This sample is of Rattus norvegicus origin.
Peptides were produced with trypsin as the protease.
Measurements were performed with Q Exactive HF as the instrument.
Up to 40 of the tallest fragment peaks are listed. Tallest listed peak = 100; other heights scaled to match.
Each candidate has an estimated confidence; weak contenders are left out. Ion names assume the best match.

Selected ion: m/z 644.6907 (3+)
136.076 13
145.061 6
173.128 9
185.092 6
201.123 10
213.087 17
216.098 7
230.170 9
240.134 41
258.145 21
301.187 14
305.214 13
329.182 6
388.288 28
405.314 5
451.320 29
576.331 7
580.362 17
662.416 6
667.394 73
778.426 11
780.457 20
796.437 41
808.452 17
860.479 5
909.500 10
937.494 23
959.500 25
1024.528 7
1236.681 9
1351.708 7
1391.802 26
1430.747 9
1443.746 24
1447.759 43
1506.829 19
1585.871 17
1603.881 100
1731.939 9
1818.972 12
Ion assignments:
y8	1603.88
y3	667.39
b3-H2O	240.13
y4	796.44
y1	451.32
y6	1391.80
y5	959.50
internal-PDK(+304.21)YE	937.49
b3	258.15
y7	1506.83
y2	580.36
internal-PDK(+304.21)Y	808.45
y8-H2O	1585.87
internal-PD	213.09
a4	301.19
tag ion	305.21
Y immonium	136.08
y11	1818.97
y4-H2O	778.43
b2	201.12
y10	1731.94
a2	173.13
internal-SGA	216.10
internal-PDK(+304.21)YES	1024.53
b4	329.18
internal-SG	145.06
internal-PD-CO	185.09
ID: ISGAPDK(+304.21)YESEK(+304.21) - high
Mods: a TMTpro tag on K7 and a TMTpro tag on K12; Mass error: +0.3 ppm; Matched intensity: 76%; Cleavages seen: 11 of 11; From protein: Myelin-associated glycoprotein (Mag, P07722); Species: Rattus norvegicus; Measured neutral mass: 1931.050 Da; Order taken from the database: none